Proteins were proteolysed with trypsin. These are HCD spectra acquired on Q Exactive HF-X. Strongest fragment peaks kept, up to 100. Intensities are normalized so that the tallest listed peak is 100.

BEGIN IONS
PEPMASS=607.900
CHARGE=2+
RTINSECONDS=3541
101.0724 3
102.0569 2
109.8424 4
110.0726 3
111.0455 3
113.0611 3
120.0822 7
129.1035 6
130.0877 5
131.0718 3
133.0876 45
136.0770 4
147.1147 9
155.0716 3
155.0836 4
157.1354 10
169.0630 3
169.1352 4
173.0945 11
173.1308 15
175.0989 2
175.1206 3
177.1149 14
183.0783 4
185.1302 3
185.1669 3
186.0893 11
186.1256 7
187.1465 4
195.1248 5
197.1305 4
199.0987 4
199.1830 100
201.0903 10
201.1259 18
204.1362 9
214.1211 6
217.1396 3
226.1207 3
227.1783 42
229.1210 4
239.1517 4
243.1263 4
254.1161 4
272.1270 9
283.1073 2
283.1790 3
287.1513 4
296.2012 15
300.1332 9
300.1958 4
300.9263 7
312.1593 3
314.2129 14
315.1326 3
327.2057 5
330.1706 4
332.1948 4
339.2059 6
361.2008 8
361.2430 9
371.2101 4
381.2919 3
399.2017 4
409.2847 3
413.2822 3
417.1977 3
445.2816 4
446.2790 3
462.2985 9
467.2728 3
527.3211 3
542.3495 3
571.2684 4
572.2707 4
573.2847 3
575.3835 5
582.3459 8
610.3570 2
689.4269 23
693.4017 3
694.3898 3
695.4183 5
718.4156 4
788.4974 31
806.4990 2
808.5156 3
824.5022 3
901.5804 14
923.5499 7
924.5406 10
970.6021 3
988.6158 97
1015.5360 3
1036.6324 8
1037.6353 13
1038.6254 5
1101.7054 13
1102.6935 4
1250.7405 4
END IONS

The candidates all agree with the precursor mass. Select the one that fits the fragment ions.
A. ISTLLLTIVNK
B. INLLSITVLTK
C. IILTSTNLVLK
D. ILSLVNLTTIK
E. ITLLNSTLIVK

D, namely ILSLVNLTTIK. Matches (b and y ions) = 3 for A, 3 for B, 4 for C, 10 for D and 2 for E.

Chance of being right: 99%
Peak identities: 147.1147 -> y1, 462.2985 -> y4, 575.3835 -> y5, 689.4269 -> y6, 788.4974 -> y7, 901.5804 -> y8, 988.6158 -> y9, 1101.7054 -> y10, 227.1783 -> b2, 314.2129 -> b3, 129.1035 -> y1-H2O, 130.0877 -> y1-NH3, 970.6021 -> y9-H2O, 542.3495 -> y10-H2O++, 296.2012 -> b3-H2O, 409.2847 -> b4-H2O, 199.1830 -> a2, 173.1308 -> int LS-CO, 186.1256 -> int VN-CO, 201.1259 -> int LS, 214.1211 -> int VN, 300.1958 -> int SLV, 327.2057 -> int LVN, 413.2822 -> int LSLV
Probably co-isolated: EAAIGQNVIDLLHLQGK/3 at m/z 607.01, with 201.0903 -> b2, 204.1362 -> y2, 272.1270 -> b3, 332.1948 -> y3, 445.2816 -> y4, 582.3459 -> y5, 808.5156 -> y7, 1036.6324 -> y9